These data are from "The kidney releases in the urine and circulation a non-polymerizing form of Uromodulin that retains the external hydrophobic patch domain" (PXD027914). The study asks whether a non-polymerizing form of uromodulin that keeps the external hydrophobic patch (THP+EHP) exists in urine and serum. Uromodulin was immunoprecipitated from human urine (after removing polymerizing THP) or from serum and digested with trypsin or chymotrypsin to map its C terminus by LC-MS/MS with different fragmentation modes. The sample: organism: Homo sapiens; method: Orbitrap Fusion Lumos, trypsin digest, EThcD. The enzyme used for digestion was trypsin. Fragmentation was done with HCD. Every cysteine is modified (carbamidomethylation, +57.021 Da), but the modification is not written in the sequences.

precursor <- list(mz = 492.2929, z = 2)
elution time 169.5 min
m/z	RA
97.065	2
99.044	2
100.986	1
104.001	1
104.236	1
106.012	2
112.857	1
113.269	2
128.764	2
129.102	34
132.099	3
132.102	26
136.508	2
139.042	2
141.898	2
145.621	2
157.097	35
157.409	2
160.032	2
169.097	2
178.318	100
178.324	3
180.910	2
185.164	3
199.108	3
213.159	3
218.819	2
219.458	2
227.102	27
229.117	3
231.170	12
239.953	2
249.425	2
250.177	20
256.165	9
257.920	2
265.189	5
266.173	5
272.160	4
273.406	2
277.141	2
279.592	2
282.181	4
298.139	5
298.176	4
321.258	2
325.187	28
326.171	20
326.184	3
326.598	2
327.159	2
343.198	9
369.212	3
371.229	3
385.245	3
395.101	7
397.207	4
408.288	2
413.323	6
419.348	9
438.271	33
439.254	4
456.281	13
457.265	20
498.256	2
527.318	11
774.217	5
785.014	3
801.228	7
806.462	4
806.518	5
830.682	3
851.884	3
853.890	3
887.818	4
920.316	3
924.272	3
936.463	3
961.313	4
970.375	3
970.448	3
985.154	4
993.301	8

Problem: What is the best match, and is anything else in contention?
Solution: [Carbamyl]-IVSLAPEVL [0.90]

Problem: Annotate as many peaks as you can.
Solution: 129.102 a1; 132.102 y1; 157.097 b1; 213.159 y2-H2O; 231.170 y2; 256.165 b2; 272.160 int SLA; 282.181 int LAP; 298.139 int APE; 325.187 b3-H2O; 326.171 int PEV; 343.198 b3; 369.212 int SLAP; 371.229 int VSLA; 397.207 int APEV; 438.271 b4-H2O; 439.254 y4-H2O; 456.281 b4; 457.265 y4; 527.318 b5

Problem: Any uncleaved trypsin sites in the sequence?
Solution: It has none.

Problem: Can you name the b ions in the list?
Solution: b1, b2, b3, b4 and b5.

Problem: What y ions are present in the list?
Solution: y1, y2 and y4.

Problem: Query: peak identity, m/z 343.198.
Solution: m/z: 343.198 | Ion: b3 | Description: the first 3 residues (IVS), charge 1+